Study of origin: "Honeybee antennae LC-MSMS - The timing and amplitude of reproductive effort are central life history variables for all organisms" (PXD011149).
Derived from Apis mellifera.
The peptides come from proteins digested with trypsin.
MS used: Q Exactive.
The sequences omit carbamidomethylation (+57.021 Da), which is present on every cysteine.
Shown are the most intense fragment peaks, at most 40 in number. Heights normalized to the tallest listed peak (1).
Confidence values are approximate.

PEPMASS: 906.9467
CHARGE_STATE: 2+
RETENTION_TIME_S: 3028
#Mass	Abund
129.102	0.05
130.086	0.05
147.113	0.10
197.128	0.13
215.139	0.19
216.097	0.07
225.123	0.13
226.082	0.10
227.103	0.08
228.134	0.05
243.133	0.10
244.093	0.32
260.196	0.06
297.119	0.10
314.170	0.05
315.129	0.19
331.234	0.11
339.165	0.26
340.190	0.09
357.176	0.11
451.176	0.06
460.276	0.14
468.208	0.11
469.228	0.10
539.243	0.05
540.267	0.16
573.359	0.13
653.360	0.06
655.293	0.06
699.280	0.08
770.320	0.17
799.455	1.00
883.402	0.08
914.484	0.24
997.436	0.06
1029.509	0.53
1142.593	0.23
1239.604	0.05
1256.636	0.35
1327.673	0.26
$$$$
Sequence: ELNEANIDDPELEAIK
Confidence in the match: 99%
Modifications: none
Chemical formula: C77H125N19O31
Calculated mass: 1811.8789 Da
Explained intensity: 87%
Cleavages seen: 13 of 15
Taxon: Apis mellifera
Residues the ladder does not order: E1-L2, P10-E11
Explained peaks: 147.113 -> y1, 260.196 -> y2, 331.234 -> y3, 460.276 -> y4, 573.359 -> y5, 799.455 -> y7, 914.484 -> y8, 1029.509 -> y9, 1142.593 -> y10, 1256.636 -> y11, 1327.673 -> y12, 243.133 -> b2, 357.176 -> b3, 129.102 -> y1-H2O, 130.086 -> y1-NH3, 1239.604 -> y11-NH3, 225.123 -> b2-H2O, 339.165 -> b3-H2O, 468.208 -> b4-H2O, 539.243 -> b5-H2O, 215.139 -> a2, 216.097 -> int(NE-CO), 226.082 -> int(NE-H2O), 227.103 -> int(PE), 228.134 -> int(LN), 244.093 -> int(NE), 297.119 -> int(NEA-H2O), 314.170 -> int(LEA), 315.129 -> int(NEA), 469.228 -> int(PELE), 540.267 -> int(PELEA)